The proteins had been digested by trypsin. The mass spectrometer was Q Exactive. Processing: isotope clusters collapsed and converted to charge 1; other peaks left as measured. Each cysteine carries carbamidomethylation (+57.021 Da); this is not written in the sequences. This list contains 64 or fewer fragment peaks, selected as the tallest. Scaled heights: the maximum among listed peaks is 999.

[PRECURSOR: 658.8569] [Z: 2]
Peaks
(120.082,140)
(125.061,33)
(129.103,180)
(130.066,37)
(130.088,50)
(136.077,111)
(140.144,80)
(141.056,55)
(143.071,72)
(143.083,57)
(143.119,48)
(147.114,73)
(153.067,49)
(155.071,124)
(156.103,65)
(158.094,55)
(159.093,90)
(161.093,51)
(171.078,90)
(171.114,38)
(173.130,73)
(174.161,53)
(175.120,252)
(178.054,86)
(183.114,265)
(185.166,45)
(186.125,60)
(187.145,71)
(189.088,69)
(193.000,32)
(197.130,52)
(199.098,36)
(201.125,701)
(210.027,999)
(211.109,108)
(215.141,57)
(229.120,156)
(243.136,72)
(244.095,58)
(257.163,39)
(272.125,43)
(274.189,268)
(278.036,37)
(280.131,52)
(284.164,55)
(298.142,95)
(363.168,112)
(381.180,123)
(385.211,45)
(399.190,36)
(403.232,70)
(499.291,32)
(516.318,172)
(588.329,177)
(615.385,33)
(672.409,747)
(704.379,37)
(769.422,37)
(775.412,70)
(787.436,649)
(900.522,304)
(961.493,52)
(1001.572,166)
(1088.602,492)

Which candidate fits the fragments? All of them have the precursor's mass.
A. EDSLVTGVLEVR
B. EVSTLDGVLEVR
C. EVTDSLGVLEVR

Best fit: B

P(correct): 0.99
Peaks accounted for:
  672.409 y6
  201.125 a2
  787.436 y7
  1088.602 y10
  900.522 y8
  274.189 y2
  175.120 y1
  516.318 y4
  1001.572 y9
  229.120 b2
  211.109 b2-18
  298.142 b3-18
  171.078 internal ST-18
  243.136 internal LE
  187.145 internal TL-28
  403.232 y3
  189.088 internal ST
  215.141 internal TL
  158.094 y1-17
  197.130 internal TL-18
  161.093 internal ST-28
  385.211 internal LDGV
  272.125 internal DGV
  257.163 y2-17
  769.422 y7-18
  399.190 b4-18
  615.385 y5
  499.291 y4-17